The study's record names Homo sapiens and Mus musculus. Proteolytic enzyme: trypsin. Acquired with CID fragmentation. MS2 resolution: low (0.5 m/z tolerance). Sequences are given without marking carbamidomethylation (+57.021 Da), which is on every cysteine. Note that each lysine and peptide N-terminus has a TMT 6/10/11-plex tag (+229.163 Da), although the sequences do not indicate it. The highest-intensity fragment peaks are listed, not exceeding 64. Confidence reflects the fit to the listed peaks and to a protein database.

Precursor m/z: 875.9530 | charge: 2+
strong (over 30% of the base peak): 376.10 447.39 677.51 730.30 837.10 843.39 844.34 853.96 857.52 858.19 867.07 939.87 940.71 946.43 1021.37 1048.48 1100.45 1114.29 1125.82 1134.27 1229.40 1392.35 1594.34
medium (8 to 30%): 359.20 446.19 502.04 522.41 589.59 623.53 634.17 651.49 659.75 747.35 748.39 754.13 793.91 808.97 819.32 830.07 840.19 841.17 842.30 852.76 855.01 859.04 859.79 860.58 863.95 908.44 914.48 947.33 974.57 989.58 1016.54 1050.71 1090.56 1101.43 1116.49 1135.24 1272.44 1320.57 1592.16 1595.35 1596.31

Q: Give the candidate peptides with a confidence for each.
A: EYEGEAILWQQR
Confidence in the match: 0.99
Could also be: n/a

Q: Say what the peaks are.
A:
843.39,y(6)
730.30,y(5)
1134.27,b(8)
867.07,p-H2O²⁺
837.10,b(5)
844.34,y(6) M+1
1021.37,b(7)
1392.35,y(11)
1100.45,y(9)
1229.40,y(10)
914.48,y(7)
1320.57,b(9)
1116.49,b(8)-H2O
359.20,b(1)
522.41,y(8)²⁺ or b(2)
908.44,b(6)
1135.24,b(8) M+1
819.32,b(5)-H2O
1101.43,y(9) M+1

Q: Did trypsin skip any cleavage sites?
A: No.

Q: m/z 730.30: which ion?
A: The annotation at m/z 730.30 is y(5), which stands for the last 5 residues (LWQQR), charge 1+.

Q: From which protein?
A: Protein phosphatase 1 regulatory inhibitor subunit 16B (Ppp1r16b, Q8VHQ3, Mus musculus), residues 361 to 372.